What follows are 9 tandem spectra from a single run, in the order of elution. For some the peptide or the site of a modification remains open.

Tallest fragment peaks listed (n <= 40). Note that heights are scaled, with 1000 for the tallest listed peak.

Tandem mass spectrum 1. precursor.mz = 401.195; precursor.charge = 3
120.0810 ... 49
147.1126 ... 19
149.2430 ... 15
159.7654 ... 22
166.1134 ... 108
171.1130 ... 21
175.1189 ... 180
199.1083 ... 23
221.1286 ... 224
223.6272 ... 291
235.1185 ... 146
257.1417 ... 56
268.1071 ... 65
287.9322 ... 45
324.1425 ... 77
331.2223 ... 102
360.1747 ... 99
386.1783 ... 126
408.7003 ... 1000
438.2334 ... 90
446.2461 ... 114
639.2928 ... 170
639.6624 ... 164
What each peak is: y(1) +R 175.1189, y(2) +R 331.2223, y(2) 2+ 166.1134, y(3) +D 446.2461, y(3) 2+ 223.6272, y(6) 2+ +TGD 360.1747, y(7) 2+ +P 408.7003, b(3) +TFH 386.1783, a(2) 221.1286, int PT-CO 171.1130, int PT 199.1083, int HP 235.1185, Imm-F 120.0810
Assignment: TFHPTGDDRR [98%]

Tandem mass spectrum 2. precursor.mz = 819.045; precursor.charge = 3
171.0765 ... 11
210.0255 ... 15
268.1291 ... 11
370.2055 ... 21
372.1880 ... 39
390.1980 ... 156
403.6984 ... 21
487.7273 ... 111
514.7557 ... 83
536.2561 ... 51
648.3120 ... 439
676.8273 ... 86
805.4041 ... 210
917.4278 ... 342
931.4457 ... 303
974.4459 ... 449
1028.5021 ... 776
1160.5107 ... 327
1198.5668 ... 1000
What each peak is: y(11) 1028.5021, y(11) 2+ 514.7557, y(13) +P[+15.9949]G 1198.5668, y(14) 2+ +P 648.3120, y(15) 2+ +G 676.8273, b(13) 1160.5107, int P[+15.9949]G 171.0765, int P[+15.9949]GP 268.1291, int INGS 372.1880
Assignment: GEP[+15.9949]GPQGHAGAQGPP[+15.9949]GP[+15.9949]P[+15.9949]GINGSP[+15.9949]GGK [35%]

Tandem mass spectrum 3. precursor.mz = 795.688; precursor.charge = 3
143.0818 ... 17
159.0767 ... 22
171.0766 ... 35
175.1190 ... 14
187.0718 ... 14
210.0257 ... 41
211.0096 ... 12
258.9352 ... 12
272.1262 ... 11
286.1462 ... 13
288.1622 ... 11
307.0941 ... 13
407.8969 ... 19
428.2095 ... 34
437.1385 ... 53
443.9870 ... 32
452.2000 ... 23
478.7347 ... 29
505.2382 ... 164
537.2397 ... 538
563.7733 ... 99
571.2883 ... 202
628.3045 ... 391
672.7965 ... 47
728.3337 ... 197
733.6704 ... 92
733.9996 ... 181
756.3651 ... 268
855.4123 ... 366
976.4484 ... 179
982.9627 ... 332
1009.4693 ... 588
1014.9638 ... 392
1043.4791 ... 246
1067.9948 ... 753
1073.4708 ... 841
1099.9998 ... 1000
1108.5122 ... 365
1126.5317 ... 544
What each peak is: y(1) +R 175.1190, y(5) 571.2883, y(5) 2+ 286.1462, y(6) +G 628.3045, y(7) +Q 756.3651, y(8) 2+ +M[+15.9949] 452.2000, y(10) +P[+15.9949]G 1073.4708, y(10) 2+ 537.2397, y(13) 2+ +P[+15.9949]GT 672.7965, y(20) 2+ 1014.9638, y(21) 2+ +G 1043.4791, y(22) 2+ +P[+15.9949] 1099.9998, y(22) 3+ 733.6704, b(2) +GE 187.0718, y(10)-CH4SO 1009.4693, y(10)-CH4SO 2+ 505.2382, y(20)-CH4SO 2+ 982.9627, y(22)-CH4SO 2+ 1067.9948, a(2) 159.0767, a(3) 272.1262, int P[+15.9949]G-CO 143.0818, int P[+15.9949]G 171.0766, y(22) 3+ M+1 733.9996
Assignment: GEP[+15.9949]GP[+15.9949]GGRPGFP[+15.9949]GTP[+15.9949]GM[+15.9949]QGPP[+15.9949]GER [15%]; alternatively GEP[+15.9949]GPGGRP[+15.9949]GFP[+15.9949]GTP[+15.9949]GM[+15.9949]QGPP[+15.9949]GER [15%]

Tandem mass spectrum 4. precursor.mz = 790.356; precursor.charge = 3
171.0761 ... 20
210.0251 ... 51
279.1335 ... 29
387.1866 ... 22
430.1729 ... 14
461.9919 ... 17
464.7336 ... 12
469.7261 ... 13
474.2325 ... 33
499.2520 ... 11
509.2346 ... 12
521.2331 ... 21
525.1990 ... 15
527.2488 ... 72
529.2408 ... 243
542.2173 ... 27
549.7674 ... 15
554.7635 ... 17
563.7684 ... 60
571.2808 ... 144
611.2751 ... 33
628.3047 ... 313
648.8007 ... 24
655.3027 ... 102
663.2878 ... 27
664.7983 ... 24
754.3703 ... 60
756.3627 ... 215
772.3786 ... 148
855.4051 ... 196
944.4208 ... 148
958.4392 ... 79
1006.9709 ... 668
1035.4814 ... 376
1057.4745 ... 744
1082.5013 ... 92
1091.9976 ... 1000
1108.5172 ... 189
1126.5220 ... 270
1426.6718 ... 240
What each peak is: y(4) 474.2325, y(5) +P 571.2808, y(6) +G 628.3047, y(7) +Q 756.3627, y(9) +GM 944.4208, y(10) +P[+15.9949] 1057.4745, y(10) 2+ 529.2408, y(13) 2+ +P[+15.9949]GT 664.7983, y(19) 2+ 958.4392, y(20) 2+ +P 1006.9709, y(21) 2+ +G 1035.4814, y(22) 2+ +P[+15.9949] 1091.9976, b(11) 2+ 521.2331, y(6)-NH3 611.2751, int P[+15.9949]G 171.0761, int P[+15.9949]GMQ 430.1729
Assignment: GEP[+15.9949]GPGGRP[+15.9949]GFP[+15.9949]GTP[+15.9949]GMQGPP[+15.9949]GER [40%]

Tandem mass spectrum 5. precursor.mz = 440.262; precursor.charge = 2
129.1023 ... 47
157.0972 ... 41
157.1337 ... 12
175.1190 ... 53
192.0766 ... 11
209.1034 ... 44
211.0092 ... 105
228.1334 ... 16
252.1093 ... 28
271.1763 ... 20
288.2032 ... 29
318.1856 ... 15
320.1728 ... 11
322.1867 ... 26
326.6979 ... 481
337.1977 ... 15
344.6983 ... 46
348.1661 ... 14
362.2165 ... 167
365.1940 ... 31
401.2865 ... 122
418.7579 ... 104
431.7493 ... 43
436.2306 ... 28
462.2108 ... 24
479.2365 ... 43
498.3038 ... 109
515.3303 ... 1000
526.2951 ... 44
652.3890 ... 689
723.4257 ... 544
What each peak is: y(1) +R 175.1190, y(2) +L 288.2032, y(3) +L 401.2865, y(4) +N 515.3303, y(5) +H 652.3890, y(5) 2+ 326.6979, b(2) +[+43.0058]-AL 228.1334, b(3) +H 365.1940, b(4) +N 479.2365, y(2)-NH3 271.1763, y(4)-NH3 498.3038, y(5)-NH3 2+ 318.1856, b(4)-NH3 462.2108, a(3) 337.1977, parent-NH3 2+ 431.7493, int HN 252.1093
Assignment: [+43.0058]-ALHNLLR [80%]

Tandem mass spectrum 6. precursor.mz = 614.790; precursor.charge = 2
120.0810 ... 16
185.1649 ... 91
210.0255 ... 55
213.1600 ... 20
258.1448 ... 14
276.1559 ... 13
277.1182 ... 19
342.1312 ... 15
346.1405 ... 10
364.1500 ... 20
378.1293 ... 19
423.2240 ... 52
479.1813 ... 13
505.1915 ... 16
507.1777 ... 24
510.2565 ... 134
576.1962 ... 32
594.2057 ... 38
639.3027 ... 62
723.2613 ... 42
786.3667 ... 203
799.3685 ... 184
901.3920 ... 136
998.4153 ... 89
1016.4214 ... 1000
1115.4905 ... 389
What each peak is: y(2) +EK 276.1559, y(3) +F 423.2240, y(4) +S 510.2565, y(5) +E 639.3027, y(6) +F 786.3667, y(7) +D 901.3920, y(8) +D 1016.4214, y(9) +V 1115.4905, b(2) +IV 213.1600, y(2)-H2O 258.1448, y(8)-H2O 998.4153, a(2) 185.1649, int FE 277.1182, int FES-H2O 346.1405, int FES 364.1500, int DDF 378.1293, int DFES 479.1813, Imm-F 120.0810
Assignment: IVDDFESFEK [99%]

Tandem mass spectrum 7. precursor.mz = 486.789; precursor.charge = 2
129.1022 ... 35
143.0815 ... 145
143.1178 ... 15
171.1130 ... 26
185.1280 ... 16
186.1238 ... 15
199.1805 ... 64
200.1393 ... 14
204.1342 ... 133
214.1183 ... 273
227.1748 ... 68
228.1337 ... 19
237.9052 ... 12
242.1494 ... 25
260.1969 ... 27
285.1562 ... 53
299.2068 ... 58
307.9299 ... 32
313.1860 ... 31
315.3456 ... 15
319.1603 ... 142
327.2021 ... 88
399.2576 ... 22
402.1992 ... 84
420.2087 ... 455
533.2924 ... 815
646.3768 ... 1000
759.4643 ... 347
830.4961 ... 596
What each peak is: y(2) +GK 204.1342, y(3) +D 319.1603, y(4) +T 420.2087, y(5) +I 533.2924, y(6) +I 646.3768, y(7) +I 759.4643, y(8) +A 830.4961, b(1) +[+43.0058]-V 143.0815, b(2) +A 214.1183, b(3) +I 327.2021, y(1)-H2O 129.1022, y(4)-H2O 402.1992, a(2) 186.1238, a(3) 299.2068, int AI 185.1280, int II-CO 199.1805, int II 227.1748
Assignment: [+43.0058]-VAIIITDGK [80%]

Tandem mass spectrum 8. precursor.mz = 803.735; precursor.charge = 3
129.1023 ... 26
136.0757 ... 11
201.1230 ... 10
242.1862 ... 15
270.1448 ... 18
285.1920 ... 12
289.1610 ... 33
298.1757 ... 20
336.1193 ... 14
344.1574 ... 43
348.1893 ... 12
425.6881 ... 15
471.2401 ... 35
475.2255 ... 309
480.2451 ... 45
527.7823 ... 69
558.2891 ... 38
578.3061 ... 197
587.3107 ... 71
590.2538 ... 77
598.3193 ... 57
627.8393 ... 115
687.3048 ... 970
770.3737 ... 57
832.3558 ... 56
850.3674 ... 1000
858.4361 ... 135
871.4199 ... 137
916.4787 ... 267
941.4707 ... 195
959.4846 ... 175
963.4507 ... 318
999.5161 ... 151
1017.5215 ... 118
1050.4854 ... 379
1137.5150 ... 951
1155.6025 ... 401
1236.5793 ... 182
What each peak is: y(3) +GGR 289.1610, y(5) +GE 475.2255, y(6) +D 590.2538, y(7) +P 687.3048, y(7) 2+ 344.1574, y(8) +Y 850.3674, y(8) 2+ 425.6881, y(9) +L 963.4507, y(10) +S 1050.4854, y(11) +S 1137.5150, y(12) +V 1236.5793, b(2) +[+43.0058]-LK 285.1920, b(5) +PDT 598.3193, b(6) 2+ +P 348.1893, b(7) +Y 858.4361, b(8) +T 959.4846, b(8) 2+ 480.2451, b(10) 2+ +IT 587.3107, y(8)-H2O 832.3558, b(8)-H2O 941.4707, b(8)-H2O 2+ 471.2401, b(9)-H2O 2+ 527.7823, b(10)-H2O 1155.6025, b(10)-H2O 2+ 578.3061, b(11)-H2O 2+ 627.8393, a(1) 129.1023, int TV 201.1230, Imm-Y 136.0757
Assignment: [+43.0058]-LKPDTPYTITVSSLYPDGEGGR [80%]

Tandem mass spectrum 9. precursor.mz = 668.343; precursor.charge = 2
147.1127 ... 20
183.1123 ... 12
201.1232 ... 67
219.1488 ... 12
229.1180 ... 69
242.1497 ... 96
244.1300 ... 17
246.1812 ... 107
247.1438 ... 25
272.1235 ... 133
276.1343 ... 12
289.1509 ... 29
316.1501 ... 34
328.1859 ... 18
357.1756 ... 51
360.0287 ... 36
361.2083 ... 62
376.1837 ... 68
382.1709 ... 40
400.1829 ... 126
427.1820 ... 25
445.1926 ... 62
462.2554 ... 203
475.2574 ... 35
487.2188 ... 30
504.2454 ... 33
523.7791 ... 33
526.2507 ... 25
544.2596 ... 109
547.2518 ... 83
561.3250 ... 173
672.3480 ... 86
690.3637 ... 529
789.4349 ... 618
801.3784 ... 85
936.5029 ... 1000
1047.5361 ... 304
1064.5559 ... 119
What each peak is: y(1) +K 147.1127, y(2) +V 246.1812, y(3) +D 361.2083, y(4) +T 462.2554, y(5) +V 561.3250, y(6) +E 690.3637, y(7) +V 789.4349, y(8) +F 936.5029, y(9) +Q 1064.5559, b(2) +[+43.0058]-DL 272.1235, b(3) +Q 400.1829, b(4) +F 547.2518, y(9)-NH3 1047.5361, y(9)-H2O 2+ 523.7791, b(3)-H2O 382.1709, a(2) 244.1300, int VT-H2O 183.1123, int VT 201.1232, int FV-CO 219.1488, int VE 229.1180, int LQ 242.1497, int FV 247.1438, int QF 276.1343, int VTD 316.1501, int VEV 328.1859, int FVE 376.1837, int EVTD 445.1926, int FVEV 475.2574, int QFVE 504.2454
Assignment: [+43.0058]-DLQFVEVTDVK [85%]

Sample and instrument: Material from Homo sapiens was analysed. Sample conditions: clinical group: ovarian cancer metastasis; extract: ECM enrichment, urea solubilization, trypsin digest. The sample was digested using trypsin. The spectra were recorded on Q Exactive.